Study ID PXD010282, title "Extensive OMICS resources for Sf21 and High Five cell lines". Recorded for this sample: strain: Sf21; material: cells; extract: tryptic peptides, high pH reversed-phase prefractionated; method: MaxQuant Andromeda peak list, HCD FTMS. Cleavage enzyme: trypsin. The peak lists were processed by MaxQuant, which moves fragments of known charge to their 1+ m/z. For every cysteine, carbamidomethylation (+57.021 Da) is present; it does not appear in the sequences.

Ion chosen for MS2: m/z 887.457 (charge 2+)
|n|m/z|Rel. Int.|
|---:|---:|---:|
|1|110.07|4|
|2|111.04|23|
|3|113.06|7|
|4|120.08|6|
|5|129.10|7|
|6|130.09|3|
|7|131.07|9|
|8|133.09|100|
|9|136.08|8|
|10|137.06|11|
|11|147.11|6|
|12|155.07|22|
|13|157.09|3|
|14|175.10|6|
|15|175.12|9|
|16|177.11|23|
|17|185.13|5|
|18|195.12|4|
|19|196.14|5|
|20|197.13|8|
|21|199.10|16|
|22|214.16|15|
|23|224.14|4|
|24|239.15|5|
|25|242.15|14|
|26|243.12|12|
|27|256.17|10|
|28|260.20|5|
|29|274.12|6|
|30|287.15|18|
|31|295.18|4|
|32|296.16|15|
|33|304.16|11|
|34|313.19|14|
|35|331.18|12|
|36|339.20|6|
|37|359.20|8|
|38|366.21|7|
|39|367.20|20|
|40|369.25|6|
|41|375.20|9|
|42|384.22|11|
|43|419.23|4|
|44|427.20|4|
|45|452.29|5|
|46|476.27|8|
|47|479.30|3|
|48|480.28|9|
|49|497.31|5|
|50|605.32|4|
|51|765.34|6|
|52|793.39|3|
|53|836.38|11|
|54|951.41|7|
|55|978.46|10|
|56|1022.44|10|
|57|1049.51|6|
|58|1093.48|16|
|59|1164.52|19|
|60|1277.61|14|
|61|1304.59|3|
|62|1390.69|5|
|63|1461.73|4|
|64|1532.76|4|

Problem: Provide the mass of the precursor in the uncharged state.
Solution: First m/z − 1.00728, then × 2: 1772.899 Da.

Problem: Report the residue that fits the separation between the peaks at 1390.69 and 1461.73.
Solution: A residue mass of 71.04, that of alanine (A), matches the observed gap of 71.04.

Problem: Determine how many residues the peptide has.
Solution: Number of residues: 17.

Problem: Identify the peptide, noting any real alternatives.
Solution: QLAALLAAADACESELK (prob. 99%)

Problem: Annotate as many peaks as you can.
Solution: 147.11: y1, 260.20: y2, 476.27: y4, 605.32: y5, 765.34: y6, 836.38: y7, 951.41: y8, 1022.44: y9, 1093.48: y10, 1164.52: y11, 1277.61: y12, 1390.69: y13, 1461.73: y14, 1532.76: y15, 242.15: b2, 313.19: b3, 384.22: b4, 497.31: b5, 129.10: y1-18, 130.09: y1-17, 224.14: b2-18, 295.18: b3-18, 296.16: b3-17, 366.21: b4-18, 367.20: b4-17, 479.30: b5-18, 480.28: b5-17, 214.16: a2, 256.17: internal LAA, 369.25: internal LAAL